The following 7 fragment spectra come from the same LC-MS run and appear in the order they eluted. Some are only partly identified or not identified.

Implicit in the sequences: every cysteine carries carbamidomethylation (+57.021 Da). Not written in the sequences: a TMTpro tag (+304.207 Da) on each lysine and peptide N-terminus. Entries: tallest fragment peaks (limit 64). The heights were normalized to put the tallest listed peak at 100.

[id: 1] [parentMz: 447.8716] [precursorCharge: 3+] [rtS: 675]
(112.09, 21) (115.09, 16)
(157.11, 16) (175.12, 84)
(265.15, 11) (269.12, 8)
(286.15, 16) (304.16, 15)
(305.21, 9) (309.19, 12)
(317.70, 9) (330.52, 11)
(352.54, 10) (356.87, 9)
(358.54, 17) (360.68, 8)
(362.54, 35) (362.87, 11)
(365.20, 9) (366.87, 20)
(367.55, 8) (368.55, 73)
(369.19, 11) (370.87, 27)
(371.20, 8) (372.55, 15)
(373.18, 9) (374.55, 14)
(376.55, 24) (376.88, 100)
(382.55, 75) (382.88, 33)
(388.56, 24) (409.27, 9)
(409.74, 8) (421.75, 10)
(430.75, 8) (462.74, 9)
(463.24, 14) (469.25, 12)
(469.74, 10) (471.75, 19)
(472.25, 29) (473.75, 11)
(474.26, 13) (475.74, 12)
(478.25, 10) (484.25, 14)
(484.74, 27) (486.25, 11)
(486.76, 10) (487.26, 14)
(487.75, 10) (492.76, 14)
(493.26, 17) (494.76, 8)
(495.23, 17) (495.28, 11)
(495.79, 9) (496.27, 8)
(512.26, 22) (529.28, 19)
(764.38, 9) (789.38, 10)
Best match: S[Phospho]SRS[Phospho]RER (60%) or SS[Phospho]RS[Phospho]RER (25%)
Ion assignments, taking the likeliest candidate: 112.09: immonium R-17 | 157.11: y1-18 | 175.12: y1 | 265.15: y4-98^2 | 286.15: y2-18 | 304.16: y2 | 305.21: intact tag | 309.19: b3-98^2 | 529.28: y4-98

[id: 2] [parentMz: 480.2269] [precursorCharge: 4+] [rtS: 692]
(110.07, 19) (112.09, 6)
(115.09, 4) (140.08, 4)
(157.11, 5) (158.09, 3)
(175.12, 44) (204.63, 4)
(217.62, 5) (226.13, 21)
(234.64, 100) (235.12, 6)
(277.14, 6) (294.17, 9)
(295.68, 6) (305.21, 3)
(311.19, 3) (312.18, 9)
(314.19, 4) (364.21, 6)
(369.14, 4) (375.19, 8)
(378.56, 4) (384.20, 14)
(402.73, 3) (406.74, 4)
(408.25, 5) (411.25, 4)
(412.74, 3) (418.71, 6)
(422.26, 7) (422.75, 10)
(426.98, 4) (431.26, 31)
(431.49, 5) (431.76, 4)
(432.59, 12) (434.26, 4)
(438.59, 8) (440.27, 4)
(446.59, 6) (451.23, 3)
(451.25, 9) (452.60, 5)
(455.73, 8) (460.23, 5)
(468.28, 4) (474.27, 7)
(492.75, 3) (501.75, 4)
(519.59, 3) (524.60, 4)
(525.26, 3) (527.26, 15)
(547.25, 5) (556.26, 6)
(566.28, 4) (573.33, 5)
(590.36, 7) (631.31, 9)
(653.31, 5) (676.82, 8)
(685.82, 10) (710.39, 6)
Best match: ERHPCS[Phospho]PSDHRR (99%)
Ion assignments: 110.07: immonium H | 112.09: immonium R-17 | 157.11: y1-18 | 158.09: y1-17 | 175.12: y1 | 226.13: y3-17^2 | 234.64: y3^2 | 235.12: HP internal | 294.17: RH internal | 295.68: b2^2 | 305.21: intact tag | 314.19: y2-17 | 364.21: b3^2 | 375.19: y6-18^2 | 384.20: y6^2 | 412.74: b4^2 | 418.71: y7-98^2 | 434.26: b1 | 451.25: y3-17 | 455.73: precursor-98^4 | 468.28: y3 | 492.75: b5^2 | 527.26: b6-98^2 | 547.25: y9-98^2 | 566.28: y4-17 | 573.33: b2-17 | 590.36: b2 | 653.31: y5-17 | 676.82: b9-98^2 | 710.39: b3-17

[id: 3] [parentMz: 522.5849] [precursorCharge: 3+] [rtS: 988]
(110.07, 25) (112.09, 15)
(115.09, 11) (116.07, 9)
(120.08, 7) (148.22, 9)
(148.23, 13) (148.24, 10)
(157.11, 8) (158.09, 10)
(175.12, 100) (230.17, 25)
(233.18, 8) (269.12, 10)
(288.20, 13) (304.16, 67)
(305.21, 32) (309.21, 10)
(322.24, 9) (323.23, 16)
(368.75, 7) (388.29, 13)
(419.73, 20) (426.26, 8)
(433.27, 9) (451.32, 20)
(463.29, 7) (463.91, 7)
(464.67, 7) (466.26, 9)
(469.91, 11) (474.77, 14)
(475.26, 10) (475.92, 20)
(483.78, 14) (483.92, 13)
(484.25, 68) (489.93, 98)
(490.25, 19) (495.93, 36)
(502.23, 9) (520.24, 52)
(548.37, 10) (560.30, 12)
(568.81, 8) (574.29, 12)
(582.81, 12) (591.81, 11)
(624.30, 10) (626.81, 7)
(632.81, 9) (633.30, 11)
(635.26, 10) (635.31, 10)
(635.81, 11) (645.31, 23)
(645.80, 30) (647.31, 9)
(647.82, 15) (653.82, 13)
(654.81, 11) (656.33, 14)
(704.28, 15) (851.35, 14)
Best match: RRFS[Phospho]DSEER (90%) or RRFSDS[Phospho]EER (5%)
Ion assignments, taking the likeliest candidate: 112.09: immonium R-17 | 120.08: immonium F | 157.11: y1-18 | 158.09: y1-17 | 175.12: y1 | 304.16: y2 | 305.21: intact tag | 309.21: b2^2 | 474.77: b5-98^2 | 489.93: precursor-98^3 | 502.23: y4-18 | 520.24: y4 | 582.81: b7-98^2 | 635.26: y5 | 704.28: y6-98 | 851.35: y7-98

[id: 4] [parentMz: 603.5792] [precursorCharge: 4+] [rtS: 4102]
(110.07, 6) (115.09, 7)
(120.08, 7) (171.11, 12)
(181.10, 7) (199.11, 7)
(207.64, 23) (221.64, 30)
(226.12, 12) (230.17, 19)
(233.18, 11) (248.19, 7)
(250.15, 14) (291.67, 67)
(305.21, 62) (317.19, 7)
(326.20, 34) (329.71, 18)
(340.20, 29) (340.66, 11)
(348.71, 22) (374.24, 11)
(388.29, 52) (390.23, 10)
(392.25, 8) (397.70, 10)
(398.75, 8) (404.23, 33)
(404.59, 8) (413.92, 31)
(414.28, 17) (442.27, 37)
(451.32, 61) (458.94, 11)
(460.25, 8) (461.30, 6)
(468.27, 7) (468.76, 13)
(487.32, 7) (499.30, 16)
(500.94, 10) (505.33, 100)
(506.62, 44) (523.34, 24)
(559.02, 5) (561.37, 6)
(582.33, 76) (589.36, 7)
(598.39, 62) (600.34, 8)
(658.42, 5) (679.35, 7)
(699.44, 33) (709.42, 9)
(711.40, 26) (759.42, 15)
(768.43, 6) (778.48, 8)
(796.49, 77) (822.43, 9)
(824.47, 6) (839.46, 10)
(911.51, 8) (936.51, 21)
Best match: HGT[Phospho]PQKYDPTFK (99%)
Ion assignments: 110.07: immonium H | 120.08: immonium F | 171.11: PT-28 internal | 181.10: PT-18 internal | 199.11: PT internal | 221.64: b1^2 | 226.12: PQ internal | 250.15: b2^2 | 291.67: b3-98^2 | 305.21: intact tag | 340.20: b4-98^2 | 340.66: b3^2 | 398.75: y4^2 | 404.23: b5-98^2 | 414.28: a1 | 442.27: b1 | 451.32: y1 | 499.30: b2 | 561.37: QK internal | 582.33: b3-98 | 598.39: y2 | 658.42: PQK internal | 699.44: y3 | 711.40: KYD internal | 759.42: b8-98^2 | 778.48: y4-18 | 796.49: y4 | 839.46: QKYD internal | 911.51: y5 | 936.51: PQKYD internal

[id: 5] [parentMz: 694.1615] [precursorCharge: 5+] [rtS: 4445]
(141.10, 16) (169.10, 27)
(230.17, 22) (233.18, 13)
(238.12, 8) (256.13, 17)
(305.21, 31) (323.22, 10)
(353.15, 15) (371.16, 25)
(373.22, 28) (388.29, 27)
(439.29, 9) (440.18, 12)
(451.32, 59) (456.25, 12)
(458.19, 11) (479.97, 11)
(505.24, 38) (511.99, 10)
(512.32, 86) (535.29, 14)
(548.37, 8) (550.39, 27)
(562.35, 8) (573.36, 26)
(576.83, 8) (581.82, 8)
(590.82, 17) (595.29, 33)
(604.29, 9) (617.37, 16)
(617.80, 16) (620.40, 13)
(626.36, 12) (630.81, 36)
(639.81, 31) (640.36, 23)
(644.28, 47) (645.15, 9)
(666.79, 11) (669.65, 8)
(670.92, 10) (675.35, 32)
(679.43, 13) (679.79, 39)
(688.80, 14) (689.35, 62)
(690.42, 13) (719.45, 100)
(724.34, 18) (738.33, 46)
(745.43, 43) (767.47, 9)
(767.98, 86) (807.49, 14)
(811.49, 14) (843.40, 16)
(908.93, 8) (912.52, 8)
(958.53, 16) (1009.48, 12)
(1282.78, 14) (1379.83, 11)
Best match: RSS[Phospho]QPS[Phospho]PTAVPASDSPPTKQEVK (55%) or RS[Phospho]SQPS[Phospho]PTAVPASDSPPTKQEVK (45%)
Ion assignments, taking the likeliest candidate: 141.10: PA-28 internal | 169.10: PA internal | 238.12: PAS-18 internal | 256.13: PAS internal | 305.21: intact tag | 371.16: PASD internal | 373.22: b4-98^2 | 451.32: y1 | 458.19: PASDS internal | 479.97: y7^3 | 505.24: b6-98^2 | 512.32: y8^3 | 550.39: y2 | 604.29: b8-98^2 | 617.37: b3-98 | 620.40: y5^2 | 639.81: b9-98^2 | 644.28: b8-18^2 | 670.92: y6^2 | 679.43: y3 | 679.79: b9-18^2 | 688.80: b9^2 | 689.35: b10-98^2 | 719.45: y7^2 | 738.33: b10^2 | 745.43: b4-98 | 767.98: y8^2 | 807.49: y4 | 811.49: y9^2 | 843.40: b4 | 912.52: y11^2 | 1009.48: b6-98

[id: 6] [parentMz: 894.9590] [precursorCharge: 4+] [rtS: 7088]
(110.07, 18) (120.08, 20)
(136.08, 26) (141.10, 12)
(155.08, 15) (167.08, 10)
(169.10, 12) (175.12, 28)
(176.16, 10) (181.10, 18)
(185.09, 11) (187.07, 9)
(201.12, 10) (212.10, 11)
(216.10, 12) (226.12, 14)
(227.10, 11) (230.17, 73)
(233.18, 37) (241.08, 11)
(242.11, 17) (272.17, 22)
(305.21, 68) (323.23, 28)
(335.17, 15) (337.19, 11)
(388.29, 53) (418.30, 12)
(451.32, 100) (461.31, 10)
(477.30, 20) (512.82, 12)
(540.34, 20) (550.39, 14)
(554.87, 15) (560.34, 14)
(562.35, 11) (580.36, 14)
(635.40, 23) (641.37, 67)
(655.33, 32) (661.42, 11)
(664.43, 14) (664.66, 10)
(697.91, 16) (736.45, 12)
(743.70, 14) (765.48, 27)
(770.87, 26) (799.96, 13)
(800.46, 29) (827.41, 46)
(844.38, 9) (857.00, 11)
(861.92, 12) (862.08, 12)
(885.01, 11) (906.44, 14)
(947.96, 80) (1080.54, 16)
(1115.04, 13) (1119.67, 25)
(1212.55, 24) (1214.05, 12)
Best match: DQGFRGDGGSTTGLSAT[Phospho]PPASLPGSLTNVK (75%) or DQGFRGDGGSTTGLS[Phospho]ATPPASLPGSLTNVK (10%)
Ion assignments, taking the likeliest candidate: 120.08: immonium F | 242.11: PGS internal | 305.21: intact tag | 451.32: y1 | 550.39: y2 | 560.34: y8^2 | 664.43: y3 | 765.48: y4 | 770.87: b13^2 | 827.41: b14^2 | 861.92: b15-18^2 | 906.44: b16^2 | 947.96: b17-98^2 | 1080.54: b7 | 1119.67: y8

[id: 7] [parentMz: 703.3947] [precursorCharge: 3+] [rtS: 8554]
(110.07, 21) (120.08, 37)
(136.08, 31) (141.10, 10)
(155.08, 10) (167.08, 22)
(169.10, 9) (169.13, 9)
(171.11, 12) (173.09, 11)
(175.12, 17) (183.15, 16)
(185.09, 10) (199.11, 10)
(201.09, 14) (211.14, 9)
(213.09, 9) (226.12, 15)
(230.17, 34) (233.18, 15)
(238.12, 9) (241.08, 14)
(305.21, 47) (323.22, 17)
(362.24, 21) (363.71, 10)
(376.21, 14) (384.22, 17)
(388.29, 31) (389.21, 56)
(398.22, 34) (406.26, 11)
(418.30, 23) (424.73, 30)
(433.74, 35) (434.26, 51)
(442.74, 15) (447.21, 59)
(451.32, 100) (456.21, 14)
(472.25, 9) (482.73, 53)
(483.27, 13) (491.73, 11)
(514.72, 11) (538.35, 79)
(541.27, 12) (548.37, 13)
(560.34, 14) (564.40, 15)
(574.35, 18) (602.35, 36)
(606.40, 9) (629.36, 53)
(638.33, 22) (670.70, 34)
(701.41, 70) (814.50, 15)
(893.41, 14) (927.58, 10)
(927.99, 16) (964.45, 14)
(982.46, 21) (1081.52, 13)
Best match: EPAVLM[Oxidation]GILGIY[Phospho]K (90%)
Ion assignments: 136.08: immonium Y | 305.21: intact tag | 406.26: a1 | 434.26: b1 | 451.32: y1 | 574.35: a3 | 602.35: b3 | 701.41: b4 | 814.50: b5

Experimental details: Sample from Homo sapiens. Proteins were cut into peptides with trypsin. Fragmentation was carried out by HCD, with Orbitrap Fusion Lumos as the instrument.